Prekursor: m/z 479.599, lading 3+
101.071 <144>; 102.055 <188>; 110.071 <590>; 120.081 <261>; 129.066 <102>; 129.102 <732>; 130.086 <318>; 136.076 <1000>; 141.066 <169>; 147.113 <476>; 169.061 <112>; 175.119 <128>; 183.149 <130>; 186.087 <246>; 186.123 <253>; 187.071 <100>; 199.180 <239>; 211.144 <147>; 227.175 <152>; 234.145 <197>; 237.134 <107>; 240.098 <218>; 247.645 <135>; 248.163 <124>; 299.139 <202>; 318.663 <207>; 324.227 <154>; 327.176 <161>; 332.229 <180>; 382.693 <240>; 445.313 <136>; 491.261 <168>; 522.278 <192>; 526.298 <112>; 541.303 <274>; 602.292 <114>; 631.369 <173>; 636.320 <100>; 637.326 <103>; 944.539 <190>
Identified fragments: 147.113 -> y1 | 332.229 -> y3 | 445.313 -> y4 | 944.539 -> y9 | 541.303 -> y10++ | 186.087 -> b2 | 129.102 -> y1-H2O | 130.086 -> y1-NH3 | 169.061 -> b2-NH3 | 240.098 -> b3-NH3 | 637.326 -> b13-NH3++ | 102.055 -> immonium E | 110.071 -> immonium H
Best match: ANAVHGLAEEIGKK (prob. 90%)
Mods: none
Formula: C62H105N19O20
Theoretical neutral mass: 1435.7783 Da
Intensity explained: 42%
Bond coverage: 6 of 13
Measured neutral mass: 1435.775 Da
Residues whose order the peaks leave open: A1-N2, A3-V4, G6-E10, G12-K13

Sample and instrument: Origin (species): Drosophila melanogaster. The enzyme used for digestion was trypsin. The measurements used Q Exactive as the mass spectrometer and HCD for fragmentation.